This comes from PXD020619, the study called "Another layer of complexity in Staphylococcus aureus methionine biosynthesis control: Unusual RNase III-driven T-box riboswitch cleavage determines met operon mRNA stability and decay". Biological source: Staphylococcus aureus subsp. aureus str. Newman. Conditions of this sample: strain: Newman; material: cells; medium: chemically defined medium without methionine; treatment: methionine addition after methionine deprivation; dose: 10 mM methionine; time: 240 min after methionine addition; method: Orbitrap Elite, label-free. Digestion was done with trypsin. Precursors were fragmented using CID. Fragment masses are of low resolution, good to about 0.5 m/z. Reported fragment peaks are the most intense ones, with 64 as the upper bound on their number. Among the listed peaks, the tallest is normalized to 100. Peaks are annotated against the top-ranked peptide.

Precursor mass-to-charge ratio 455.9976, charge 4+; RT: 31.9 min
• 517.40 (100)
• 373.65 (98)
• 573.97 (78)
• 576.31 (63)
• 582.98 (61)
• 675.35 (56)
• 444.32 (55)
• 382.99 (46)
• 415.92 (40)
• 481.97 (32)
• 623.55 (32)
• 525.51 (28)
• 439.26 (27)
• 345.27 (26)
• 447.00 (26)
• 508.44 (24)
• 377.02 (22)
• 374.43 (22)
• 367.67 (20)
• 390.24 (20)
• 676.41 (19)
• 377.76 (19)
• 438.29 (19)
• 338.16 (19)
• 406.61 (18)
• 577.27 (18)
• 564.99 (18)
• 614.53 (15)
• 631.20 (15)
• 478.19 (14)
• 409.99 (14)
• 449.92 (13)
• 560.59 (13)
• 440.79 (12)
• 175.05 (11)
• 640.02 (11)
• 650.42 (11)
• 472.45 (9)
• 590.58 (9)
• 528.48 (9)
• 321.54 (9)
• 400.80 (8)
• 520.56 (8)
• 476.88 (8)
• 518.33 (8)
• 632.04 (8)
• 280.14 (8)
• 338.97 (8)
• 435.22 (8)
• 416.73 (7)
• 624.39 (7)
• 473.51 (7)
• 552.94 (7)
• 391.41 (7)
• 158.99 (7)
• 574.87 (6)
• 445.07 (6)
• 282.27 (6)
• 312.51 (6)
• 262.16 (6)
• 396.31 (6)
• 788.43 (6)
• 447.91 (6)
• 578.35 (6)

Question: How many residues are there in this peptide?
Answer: A total of 15 residues.

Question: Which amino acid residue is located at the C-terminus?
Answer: Arginine [R].

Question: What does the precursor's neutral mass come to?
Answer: Mass (neutral) 1819.961 Da, computed as (m/z − 1.00728) × 4.

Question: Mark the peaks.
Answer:
- 517.40: b9^2
- 573.97: b10^2
- 576.31: y4
- 675.35: y5
- 382.99: b10^3
- 415.92: b11^3
- 481.97: b8^2
- 623.55: b11^2
- 508.44: b9-18^2
- 390.24: y3
- 676.41: y5 iso1
- 338.16: y5^2
- 577.27: y4 iso1
- 564.99: b10-18^2
- 614.53: b11-18^2
- 478.19: b12^3
- 175.05: y1
- 528.48: y13^3
- 435.22: b4-17
- 391.41: y3 iso1
- 158.99: imm. W
- 262.16: y2
- 788.43: y6

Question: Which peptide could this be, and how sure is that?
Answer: HTGRPIYHAIVWQSR [high, 99%]